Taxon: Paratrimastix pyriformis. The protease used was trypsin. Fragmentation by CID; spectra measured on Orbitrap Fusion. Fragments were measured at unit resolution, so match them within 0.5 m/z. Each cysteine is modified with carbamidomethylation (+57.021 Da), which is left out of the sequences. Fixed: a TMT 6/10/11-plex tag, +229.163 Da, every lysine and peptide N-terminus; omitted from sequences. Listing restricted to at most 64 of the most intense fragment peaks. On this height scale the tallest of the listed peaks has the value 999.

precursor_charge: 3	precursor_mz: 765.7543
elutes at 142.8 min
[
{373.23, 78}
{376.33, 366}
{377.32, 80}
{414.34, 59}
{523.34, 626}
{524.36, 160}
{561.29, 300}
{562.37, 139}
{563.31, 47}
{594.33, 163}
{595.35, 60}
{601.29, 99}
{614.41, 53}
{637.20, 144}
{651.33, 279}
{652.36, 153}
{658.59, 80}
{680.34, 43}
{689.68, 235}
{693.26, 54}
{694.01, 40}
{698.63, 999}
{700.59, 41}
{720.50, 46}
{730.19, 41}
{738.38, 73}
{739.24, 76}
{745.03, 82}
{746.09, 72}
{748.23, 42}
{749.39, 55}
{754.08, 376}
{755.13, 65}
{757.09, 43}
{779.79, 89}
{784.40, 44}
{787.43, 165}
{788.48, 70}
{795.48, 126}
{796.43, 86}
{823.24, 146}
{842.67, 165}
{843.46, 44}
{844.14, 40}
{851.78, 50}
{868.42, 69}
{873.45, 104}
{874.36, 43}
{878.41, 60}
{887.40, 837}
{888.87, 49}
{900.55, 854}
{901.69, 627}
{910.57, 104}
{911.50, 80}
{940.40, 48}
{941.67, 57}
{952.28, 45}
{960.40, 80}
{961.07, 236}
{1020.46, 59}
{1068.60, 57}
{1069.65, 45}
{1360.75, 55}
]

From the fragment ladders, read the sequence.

The precursor, m/z 765.7543 with charge state 3+, has neutral mass 2294.241 Da.

Here is the y series, read from the C-terminus and starting from water plus a proton (19.018):
y1 376.33: +357.31 = K(+229.16)
y2 523.34: +147.01 = F
y3 594.33: +70.99 = A
y4 651.33: +57.00 = G
y5 738.38: +87.05 = S
y6 795.48: +57.10 = G
y7 910.57: +115.09 = D
MH+ exceeds the last y ion by 1384.68, corresponding to a stretch that the mass alone does not identify

b ladder (N-terminus first), start = proton (1.007):
b2 414.34: +413.33 = maybe A + L/I, or P + S, after taking off the terminal +229.16; order not shown
b3 561.29: +146.95 = F
b4 658.59: +97.30 = P
b5 787.43: +128.84 = E
b6 900.55: +113.12 = L/I
b8 1068.60: +168.05 = maybe A + P; order not shown

Given the precursor mass, the b ion at 1068.60 and the y ion at 910.57 break bonds that are 317.09 apart: maybe M + W; order not shown

Reading, N- to C-terminus: (413.33 Da)FPEL(168.05 Da)(317.09 Da)DGSGAFK (unresolved stretches are given as masses). Each L may be isoleucine.

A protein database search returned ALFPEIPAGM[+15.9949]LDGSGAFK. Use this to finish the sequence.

413.33 = [+229.1629]-AL (calculated 413.284)
168.05 = PA (calculated 168.090)
317.09 = GM[+15.9949]L (calculated 317.141)
Its calculated mass is 2294.239 Da, and the precursor gives 2294.241.

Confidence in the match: 99%
Ion assignments: y1 +K = 376.33 | y2 +F = 523.34 | y3 +A = 594.33 | y4 +G = 651.33 | y5 +S = 738.38 | y6 +G = 795.48 | y7 +D = 910.57 | y10(2+) +GM[+15.9949]L = 614.41 | y12(2+) +PA = 698.63 | y16(2+) = 941.67 | b2 +AL = 414.34 | b3 +F = 561.29 | b4 +P = 658.59 | b5 +E = 787.43 | b6 +I = 900.55 | b8 +PA = 1068.60 | b10(2+) +GM[+15.9949] = 637.20 | b13(2+) +LDG = 779.79 | b14(2+) +S = 823.24 | b16(2+) +GA = 887.40 | b17(2+) +F = 960.40 | y5-18 = 720.50 | b15-18(2+) = 842.67 | y1 M+1 = 377.32 | y2 M+1 = 524.36 | b3 M+1 = 562.37 | y3 M+1 = 595.35 | y4 M+1 = 652.36 | b5 M+1 = 788.48 | b6 M+1 = 901.69 | b8 M+1 = 1069.65